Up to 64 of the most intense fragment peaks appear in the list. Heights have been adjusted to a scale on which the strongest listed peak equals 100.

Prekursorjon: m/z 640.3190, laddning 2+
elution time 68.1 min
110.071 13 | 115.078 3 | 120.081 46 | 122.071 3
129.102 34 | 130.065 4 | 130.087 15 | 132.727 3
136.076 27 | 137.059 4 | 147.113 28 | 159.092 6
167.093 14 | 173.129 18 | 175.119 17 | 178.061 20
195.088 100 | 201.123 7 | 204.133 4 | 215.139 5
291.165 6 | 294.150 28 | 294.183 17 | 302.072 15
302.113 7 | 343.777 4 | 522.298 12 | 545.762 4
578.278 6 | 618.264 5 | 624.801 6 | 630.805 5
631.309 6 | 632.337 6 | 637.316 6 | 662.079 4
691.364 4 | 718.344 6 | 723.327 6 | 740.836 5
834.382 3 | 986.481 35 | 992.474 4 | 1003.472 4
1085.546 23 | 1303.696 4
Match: GHVSYVDLDFK (high, 99%)
Modified residues: none
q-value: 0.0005
Measured neutral mass: 1278.623 Da
Order not fixed by the main ion series: G1-H2, S4-V6, L8-D9
Assignments:
imm(H) 110.071
imm(F) 120.081
y(1)-H2O 129.102
y(1)-NH3 130.087
imm(Y) 136.076
y(1) 147.113
a(2) 167.093
b(2) 195.088
y(2) 294.183
y(4) 522.298
precursor-H2O++ 631.309
y(5) 637.316
y(8) 986.481
y(9) 1085.546

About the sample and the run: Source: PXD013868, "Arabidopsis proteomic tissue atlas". The sample was obtained from Arabidopsis thaliana. The sample: strain: Columbia-0; genotype: wild type. The proteins underwent trypsin digestion. The fragmentation method was HCD, and the measurements were made on Q Exactive HF.